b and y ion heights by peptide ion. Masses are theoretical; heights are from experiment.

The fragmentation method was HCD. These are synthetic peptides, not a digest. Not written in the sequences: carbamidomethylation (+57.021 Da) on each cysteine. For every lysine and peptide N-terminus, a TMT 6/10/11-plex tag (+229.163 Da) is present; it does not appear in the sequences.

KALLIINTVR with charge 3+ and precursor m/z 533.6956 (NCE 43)
(175.119 87) = y1
(274.187 10) = y2
(294.218 25) = b1++
(329.736 45) = b2++
(358.227 12) = y6++
(375.235 5) = y3
(386.278 80) = b3++
(442.820 100) = b4++
(471.311 33) = y8++
(489.278 12) = y4
(499.362 97) = b5++
(555.904 35) = b6++
(587.428 5) = b1
(602.362 21) = y5
(612.926 21) = b7++
(658.465 8) = b2
(663.450 7) = b8++
(715.446 16) = y6
(771.549 8) = b3
(828.530 19) = y7
(884.633 7) = b4
(941.614 6) = y8
(997.717 3) = b5
(1012.651 13) = y9

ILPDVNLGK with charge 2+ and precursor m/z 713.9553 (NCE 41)
(343.254 100) = b1
(376.276 15) = y1
(433.297 30) = y2
(456.338 36) = b2
(546.381 12) = y3
(660.424 11) = y4
(668.418 15) = b4
(759.493 12) = y5
(767.486 3) = b5
(874.520 4) = y6
(881.529 4) = b6
(971.572 22) = y7
(994.613 1) = b7
(1084.656 6) = y8

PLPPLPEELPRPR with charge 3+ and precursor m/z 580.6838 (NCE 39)
(175.119 19) = y1
(263.166 5) = y4++
(272.172 5) = y2
(319.708 16) = y5++
(384.230 11) = y6++
(440.307 100) = b2
(497.277 30) = y8++
(525.326 14) = y4
(537.360 5) = b3
(602.346 8) = y10++
(638.410 3) = y5
(650.872 27) = y11++
(747.497 16) = b5
(767.452 3) = y6
(993.548 14) = y8

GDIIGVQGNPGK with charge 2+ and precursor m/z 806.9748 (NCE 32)
(287.192 5) = b1
(376.276 20) = y1
(402.219 83) = b2
(433.297 5) = y2
(515.303 51) = b3
(530.350 100) = y3
(628.387 49) = b4
(644.393 11) = y4
(685.408 39) = b5
(701.414 31) = y5
(784.477 36) = b6
(829.473 27) = y6
(912.535 21) = b7
(928.541 8) = y7
(969.557 12) = b8
(985.563 42) = y8
(1083.600 35) = b9
(1098.647 16) = y9
(1211.731 12) = y10
(1237.674 3) = b11
(1326.758 2) = y11